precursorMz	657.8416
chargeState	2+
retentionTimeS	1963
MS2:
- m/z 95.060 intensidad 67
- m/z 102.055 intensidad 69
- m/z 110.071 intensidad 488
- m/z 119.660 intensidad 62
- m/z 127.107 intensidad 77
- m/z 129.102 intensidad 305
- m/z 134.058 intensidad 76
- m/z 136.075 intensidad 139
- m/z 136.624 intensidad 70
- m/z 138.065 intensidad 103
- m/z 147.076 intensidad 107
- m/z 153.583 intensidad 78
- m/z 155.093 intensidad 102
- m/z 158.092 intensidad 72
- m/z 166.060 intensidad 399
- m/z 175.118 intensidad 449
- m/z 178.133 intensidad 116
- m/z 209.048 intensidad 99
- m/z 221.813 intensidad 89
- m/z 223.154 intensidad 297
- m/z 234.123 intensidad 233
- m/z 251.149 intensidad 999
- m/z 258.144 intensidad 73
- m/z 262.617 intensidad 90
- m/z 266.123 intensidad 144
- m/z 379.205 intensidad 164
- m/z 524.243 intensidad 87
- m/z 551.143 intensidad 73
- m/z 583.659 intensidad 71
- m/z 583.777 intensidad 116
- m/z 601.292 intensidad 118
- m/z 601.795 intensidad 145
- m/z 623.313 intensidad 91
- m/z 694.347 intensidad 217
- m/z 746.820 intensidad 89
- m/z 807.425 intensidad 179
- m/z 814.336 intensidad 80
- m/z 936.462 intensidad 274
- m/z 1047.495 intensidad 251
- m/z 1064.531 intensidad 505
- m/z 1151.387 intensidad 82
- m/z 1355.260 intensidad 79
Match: LHQELAVYADR (99%)
Precursor mass error: -3.2 ppm
Intensity explained: 63%
Taxon: Nitrospira moscoviensis
Matched peaks: immonium E at 102.06, immonium H at 110.07, immonium Y at 136.08, y1-NH3 at 158.09, y1 at 175.12, a2 at 223.15, b2 at 251.15, internal HQ at 266.12, b3 at 379.21, y4 at 524.24, y10++ at 601.29, y10++ isotope at 601.80, y5 at 623.31, y6 at 694.35, y7 at 807.43, y8 at 936.46, y9-NH3 at 1047.50, y9 at 1064.53

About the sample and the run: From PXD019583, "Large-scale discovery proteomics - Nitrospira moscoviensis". Sample: Nitrospira moscoviensis. The sample: run type: fraction series; strain: M-1; genome: NZ_CP011801.1; material: cells; medium: NOB mineral salts medium with nitrite; setting: membrane bioreactor, steady state; extract: soluble protein fraction, high pH reversed-phase fractionated; fraction: high pH fraction 3. Cleaved with trypsin. Spectrometer: Q Exactive.